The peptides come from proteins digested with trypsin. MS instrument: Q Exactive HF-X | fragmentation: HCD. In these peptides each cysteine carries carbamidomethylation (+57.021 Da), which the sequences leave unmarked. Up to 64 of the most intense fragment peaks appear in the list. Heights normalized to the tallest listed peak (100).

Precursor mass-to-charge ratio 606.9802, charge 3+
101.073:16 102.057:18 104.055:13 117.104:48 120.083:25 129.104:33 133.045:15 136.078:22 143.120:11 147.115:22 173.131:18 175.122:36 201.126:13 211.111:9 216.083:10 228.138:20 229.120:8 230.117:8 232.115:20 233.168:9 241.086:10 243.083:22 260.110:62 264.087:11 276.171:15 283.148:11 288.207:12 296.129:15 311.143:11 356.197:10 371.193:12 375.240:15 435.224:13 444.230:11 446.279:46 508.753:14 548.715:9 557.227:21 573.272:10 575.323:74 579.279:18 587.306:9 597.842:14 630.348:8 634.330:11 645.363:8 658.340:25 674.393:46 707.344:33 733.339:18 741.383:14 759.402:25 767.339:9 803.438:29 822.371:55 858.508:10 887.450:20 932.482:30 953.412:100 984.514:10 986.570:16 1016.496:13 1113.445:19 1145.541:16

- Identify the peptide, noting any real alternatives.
  FGRPEATQEEVEAVTR, confident

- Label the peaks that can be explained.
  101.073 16 Q immonium
102.057 18 E immonium
104.055 13 unassigned
117.104 48 unassigned
120.083 25 F immonium
129.104 33 unassigned
133.045 15 unassigned
136.078 22 unassigned
143.120 11 unassigned
147.115 22 unassigned
173.131 18 unassigned
175.122 36 y1
201.126 13 unassigned
211.111 9 unassigned
216.083 10 unassigned
228.138 20 unassigned
229.120 8 unassigned
230.117 8 unassigned
232.115 20 unassigned
233.168 9 unassigned
241.086 10 unassigned
243.083 22 unassigned
260.110 62 unassigned
264.087 11 unassigned
276.171 15 y2
283.148 11 unassigned
288.207 12 unassigned
296.129 15 unassigned
311.143 11 unassigned
356.197 10 unassigned
371.193 12 b7-H2O++
375.240 15 y3
435.224 13 b8-H2O++
444.230 11 b8++
446.279 46 y4
508.753 14 b9++
548.715 9 unassigned
557.227 21 unassigned
573.272 10 b10++
575.323 74 y5
579.279 18 unassigned
587.306 9 b5
597.842 14 unassigned
630.348 8 a6
634.330 11 unassigned
645.363 8 unassigned
658.340 25 b6
674.393 46 y6
707.344 33 unassigned
733.339 18 unassigned
741.383 14 b7-H2O
759.402 25 unassigned
767.339 9 unassigned
803.438 29 y7
822.371 55 unassigned
858.508 10 unassigned
887.450 20 b8
932.482 30 y8
953.412 100 unassigned
984.514 10 unassigned
986.570 16 unassigned
1016.496 13 b9
1113.445 19 unassigned
1145.541 16 b10
Looks chimeric with: VCMDQCMIR, 2+, precursor 606.76. Ions: b2 260.110, y2 288.207, y4 579.279, y5 707.344, y6 822.371, y7 953.412, y8 1113.445